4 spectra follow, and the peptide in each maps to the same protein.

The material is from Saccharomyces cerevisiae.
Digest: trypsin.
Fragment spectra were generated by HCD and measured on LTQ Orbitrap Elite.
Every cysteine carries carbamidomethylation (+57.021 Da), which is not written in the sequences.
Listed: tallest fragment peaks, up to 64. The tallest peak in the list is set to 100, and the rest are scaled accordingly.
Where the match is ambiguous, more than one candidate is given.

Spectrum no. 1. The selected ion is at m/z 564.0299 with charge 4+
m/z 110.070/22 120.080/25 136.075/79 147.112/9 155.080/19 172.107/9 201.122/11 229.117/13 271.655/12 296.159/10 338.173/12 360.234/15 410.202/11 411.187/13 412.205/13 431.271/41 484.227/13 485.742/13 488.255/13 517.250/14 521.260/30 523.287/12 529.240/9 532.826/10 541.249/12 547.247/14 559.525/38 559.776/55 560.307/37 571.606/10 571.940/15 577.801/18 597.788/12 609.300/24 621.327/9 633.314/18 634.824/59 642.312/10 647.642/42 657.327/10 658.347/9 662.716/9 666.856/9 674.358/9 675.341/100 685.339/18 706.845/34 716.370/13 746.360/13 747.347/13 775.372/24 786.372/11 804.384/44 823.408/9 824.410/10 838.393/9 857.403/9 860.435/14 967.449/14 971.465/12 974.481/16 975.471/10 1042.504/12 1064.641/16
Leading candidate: QALDLYHFALNYEN(deam)EAGRK
Certainty: 0.99
Next best: none found
Marked peaks:
m/z 110.070/22 [imm(H)] 120.080/25 [imm(F)] 136.075/79 [imm(Y)] 147.112/9 [y1] 155.080/19 [?] 172.107/9 [a2] 201.122/11 [int LD-CO] 229.117/13 [int LD] 271.655/12 [y5-H2O^2+] 296.159/10 [b3-NH3] 338.173/12 [y6^2+] 360.234/15 [y3] 410.202/11 [b4-H2O] 411.187/13 [b4-NH3] 412.205/13 [b7-H2O^2+] 431.271/41 [y4] 484.227/13 [y8^2+] 485.742/13 [b8-H2O^2+] 488.255/13 [?] 517.250/14 [y13^3+] 521.260/30 [b9-H2O^2+] 523.287/12 [b5-H2O] 529.240/9 [int DLYH] 532.826/10 [?] 541.249/12 [y9^2+] 547.247/14 [?] 559.525/38 [precursor-H2O^4+] 559.776/55 [precursor-NH3^4+] 560.307/37 [y5] 571.606/10 [y14^3+] 571.940/15 [y14^3+ isotope] 577.801/18 [b10-H2O^2+] 597.788/12 [y10^2+] 609.300/24 [y15^3+] 621.327/9 [?] 633.314/18 [y11^2+] 634.824/59 [b11-H2O^2+] 642.312/10 [?] 647.642/42 [y16^3+] 657.327/10 [y6-H2O] 658.347/9 [?] 662.716/9 [?] 666.856/9 [?] 674.358/9 [?] 675.341/100 [y6] 685.339/18 [y17^3+] 706.845/34 [y12^2+] 716.370/13 [?] 746.360/13 [?] 747.347/13 [?] 775.372/24 [y13^2+] 786.372/11 [y7-H2O] 804.384/44 [y7] 823.408/9 [b7-H2O] 824.410/10 [?] 838.393/9 [b14-H2O^2+] 857.403/9 [?] 860.435/14 [?] 967.449/14 [y8] 971.465/12 [b8-NH3] 974.481/16 [?] 975.471/10 [?] 1042.504/12 [b9-NH3] 1064.641/16 [?]

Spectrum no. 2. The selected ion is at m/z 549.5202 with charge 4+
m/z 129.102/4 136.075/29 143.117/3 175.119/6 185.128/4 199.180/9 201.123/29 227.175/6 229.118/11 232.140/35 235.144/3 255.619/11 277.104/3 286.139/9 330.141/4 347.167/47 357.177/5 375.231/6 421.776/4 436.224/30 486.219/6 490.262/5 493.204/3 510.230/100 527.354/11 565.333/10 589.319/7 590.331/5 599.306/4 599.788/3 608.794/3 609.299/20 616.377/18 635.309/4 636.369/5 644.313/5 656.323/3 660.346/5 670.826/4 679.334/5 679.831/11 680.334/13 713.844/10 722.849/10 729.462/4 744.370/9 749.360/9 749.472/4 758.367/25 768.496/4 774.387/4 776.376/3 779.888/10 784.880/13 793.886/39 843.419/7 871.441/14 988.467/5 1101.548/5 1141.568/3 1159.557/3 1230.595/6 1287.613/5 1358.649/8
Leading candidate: DIGAELKREESESAAVYN(deam)GR
Certainty: 0.99
Next best: none found
Marked peaks:
m/z 129.102/4 [?] 136.075/29 [imm(Y)] 143.117/3 [?] 175.119/6 [y1] 185.128/4 [?] 199.180/9 [?] 201.123/29 [a2] 227.175/6 [?] 229.118/11 [b2] 232.140/35 [y2] 235.144/3 [?] 255.619/11 [y4^2+] 277.104/3 [?] 286.139/9 [b3] 330.141/4 [y3-NH3] 347.167/47 [y3] 357.177/5 [b4] 375.231/6 [?] 421.776/4 [?] 436.224/30 [?] 486.219/6 [b5] 490.262/5 [?] 493.204/3 [y4-NH3] 510.230/100 [y4] 527.354/11 [?] 565.333/10 [?] 589.319/7 [?] 590.331/5 [?] 599.306/4 [b6] 599.788/3 [?] 608.794/3 [?] 609.299/20 [y5] 616.377/18 [?] 635.309/4 [?] 636.369/5 [?] 644.313/5 [?] 656.323/3 [y18^3+] 660.346/5 [?] 670.826/4 [b12-NH3^2+] 679.334/5 [b12^2+] 679.831/11 [?] 680.334/13 [y6] 713.844/10 [b13-H2O^2+] 722.849/10 [b13^2+] 729.462/4 [?] 744.370/9 [?] 749.360/9 [b14-H2O^2+] 749.472/4 [?] 758.367/25 [b14^2+] 768.496/4 [?] 774.387/4 [?] 776.376/3 [?] 779.888/10 [?] 784.880/13 [b15-H2O^2+] 793.886/39 [b15^2+] 843.419/7 [b16^2+] 871.441/14 [?] 988.467/5 [?] 1101.548/5 [?] 1141.568/3 [?] 1159.557/3 [?] 1230.595/6 [?] 1287.613/5 [?] 1358.649/8 [?]

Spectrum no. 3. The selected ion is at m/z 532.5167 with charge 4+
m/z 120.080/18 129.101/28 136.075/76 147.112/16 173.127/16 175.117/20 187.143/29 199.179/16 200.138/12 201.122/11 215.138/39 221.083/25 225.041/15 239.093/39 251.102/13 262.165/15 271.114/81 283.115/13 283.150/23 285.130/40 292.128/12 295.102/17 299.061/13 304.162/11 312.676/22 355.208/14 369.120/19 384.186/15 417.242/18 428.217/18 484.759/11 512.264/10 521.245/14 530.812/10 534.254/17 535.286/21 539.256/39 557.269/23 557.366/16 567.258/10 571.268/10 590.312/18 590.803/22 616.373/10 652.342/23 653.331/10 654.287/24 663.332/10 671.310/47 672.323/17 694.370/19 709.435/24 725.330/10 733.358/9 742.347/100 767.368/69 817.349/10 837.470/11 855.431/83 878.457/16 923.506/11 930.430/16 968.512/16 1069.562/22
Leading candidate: ISHSNIDYQTLLANSDHAK
Certainty: 0.99
Next best: none found
Marked peaks:
m/z 120.080/18 [?] 129.101/28 [y1-H2O] 136.075/76 [imm(Y)] 147.112/16 [y1] 173.127/16 [a2] 175.117/20 [?] 187.143/29 [int TL-CO] 199.179/16 [?] 200.138/12 [y2-H2O] 201.122/11 [b2] 215.138/39 [int TL] 221.083/25 [?] 225.041/15 [?] 239.093/39 [?] 251.102/13 [?] 262.165/15 [?] 271.114/81 [?] 283.115/13 [?] 283.150/23 [?] 285.130/40 [?] 292.128/12 [int YQ] 295.102/17 [?] 299.061/13 [?] 304.162/11 [?] 312.676/22 [?] 355.208/14 [y3] 369.120/19 [?] 384.186/15 [b7^2+] 417.242/18 [?] 428.217/18 [y8^2+] 484.759/11 [y9^2+] 512.264/10 [?] 521.245/14 [b5-H2O] 530.812/10 [?] 534.254/17 [?] 535.286/21 [y10^2+] 539.256/39 [b5] 557.269/23 [y5] 557.366/16 [?] 567.258/10 [?] 571.268/10 [b10-H2O^2+] 590.312/18 [y11-H2O^2+] 590.803/22 [y11-NH3^2+] 616.373/10 [?] 652.342/23 [b6] 653.331/10 [?] 654.287/24 [y6-NH3] 663.332/10 [?] 671.310/47 [y6] 672.323/17 [y12-NH3^2+] 694.370/19 [?] 709.435/24 [?] 725.330/10 [y7-NH3] 733.358/9 [?] 742.347/100 [y7] 767.368/69 [b7] 817.349/10 [?] 837.470/11 [?] 855.431/83 [y8] 878.457/16 [?] 923.506/11 [?] 930.430/16 [b8] 968.512/16 [y9] 1069.562/22 [y10]

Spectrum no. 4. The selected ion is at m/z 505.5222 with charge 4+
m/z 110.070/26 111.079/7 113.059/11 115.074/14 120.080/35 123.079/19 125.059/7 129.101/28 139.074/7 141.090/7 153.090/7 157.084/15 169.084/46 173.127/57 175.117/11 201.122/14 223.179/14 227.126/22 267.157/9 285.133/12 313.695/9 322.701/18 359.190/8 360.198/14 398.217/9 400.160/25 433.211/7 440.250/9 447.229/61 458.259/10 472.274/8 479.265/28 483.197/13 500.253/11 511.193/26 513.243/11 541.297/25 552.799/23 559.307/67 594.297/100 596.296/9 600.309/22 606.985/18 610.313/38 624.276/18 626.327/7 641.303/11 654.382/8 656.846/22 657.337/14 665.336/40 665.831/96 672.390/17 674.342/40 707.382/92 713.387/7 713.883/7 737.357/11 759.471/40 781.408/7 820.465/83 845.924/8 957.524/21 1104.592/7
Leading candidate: SLKETLQDFHLIFSNAR
Certainty: 0.99
Next best: none found
Marked peaks:
m/z 110.070/26 [imm(H)] 111.079/7 [?] 113.059/11 [?] 115.074/14 [?] 120.080/35 [imm(F)] 123.079/19 [?] 125.059/7 [?] 129.101/28 [?] 139.074/7 [?] 141.090/7 [?] 153.090/7 [?] 157.084/15 [?] 169.084/46 [?] 173.127/57 [a2] 175.117/11 [y1] 201.122/14 [b2] 223.179/14 [?] 227.126/22 [?] 267.157/9 [?] 285.133/12 [int FH] 313.695/9 [?] 322.701/18 [?] 359.190/8 [int KET] 360.198/14 [y3] 398.217/9 [int FHL] 400.160/25 [int DFH] 433.211/7 [?] 440.250/9 [b4-H2O] 447.229/61 [y4] 458.259/10 [b4] 472.274/8 [int LKET] 479.265/28 [y8^2+] 483.197/13 [?] 500.253/11 [?] 511.193/26 [?] 513.243/11 [int DFHL] 541.297/25 [b5-H2O] 552.799/23 [y9^2+] 559.307/67 [b5] 594.297/100 [y5] 596.296/9 [?] 600.309/22 [b10^2+] 606.985/18 [y15^3+] 610.313/38 [y10^2+] 624.276/18 [?] 626.327/7 [?] 641.303/11 [?] 654.382/8 [b6-H2O] 656.846/22 [b11^2+] 657.337/14 [?] 665.336/40 [y11-H2O^2+] 665.831/96 [y11-NH3^2+] 672.390/17 [b6] 674.342/40 [y11^2+] 707.382/92 [y6] 713.387/7 [b12^2+] 713.883/7 [b12^2+ isotope] 737.357/11 [?] 759.471/40 [?] 781.408/7 [y13^2+] 820.465/83 [y7] 845.924/8 [y14^2+] 957.524/21 [y8] 1104.592/7 [y9]

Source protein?
Transcription regulatory protein SNF2 (SNF2, P22082).